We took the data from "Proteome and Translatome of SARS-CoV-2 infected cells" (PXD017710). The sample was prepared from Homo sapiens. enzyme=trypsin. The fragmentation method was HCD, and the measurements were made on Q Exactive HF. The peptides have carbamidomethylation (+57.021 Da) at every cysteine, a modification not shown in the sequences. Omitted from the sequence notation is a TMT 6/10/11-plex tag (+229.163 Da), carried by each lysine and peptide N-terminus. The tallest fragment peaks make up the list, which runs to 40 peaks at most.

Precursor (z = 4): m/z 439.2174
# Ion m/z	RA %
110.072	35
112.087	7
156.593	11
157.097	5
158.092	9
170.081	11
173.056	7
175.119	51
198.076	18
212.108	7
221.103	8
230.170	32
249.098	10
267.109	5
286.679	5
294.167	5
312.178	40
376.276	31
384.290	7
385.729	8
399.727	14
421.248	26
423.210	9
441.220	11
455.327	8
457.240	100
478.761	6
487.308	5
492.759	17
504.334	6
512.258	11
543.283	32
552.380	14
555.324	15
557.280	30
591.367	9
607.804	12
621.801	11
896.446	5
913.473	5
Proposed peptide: WRPEDAEEAEHR, probability 99%
Modifications: only the fixed ones | Theoretical neutral mass: 1752.8383 Da | Error: +1.3 ppm | Explained intensity: 68% | Bond coverage: 9 of 11 | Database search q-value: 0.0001 | From protein: Histone RNA hairpin-binding protein (SLBP, Q14493) | Residues the ladder does not order: W1-R2, P3-E4
Fragment ions: imm. H (110.07), imm. R-NH3 (112.09), y(2)(2+) (156.59), y(1)-NH3 (158.09), y(1) (175.12), y(3)-H2O(2+) (212.11), tag ion (230.17), int EH-H2O (249.10), int EH (267.11), b(2)(2+) (286.68), y(2)-H2O (294.17), y(2) (312.18), b(4)(2+) (399.73), y(3)-H2O (423.21), y(3) (441.22), b(5)(2+) (457.24), b(6)(2+) (492.76), y(4) (512.26), b(2)-NH3 (555.32), b(7)(2+) (557.28), b(8)(2+) (621.80), b(5)-NH3 (896.45), b(5) (913.47)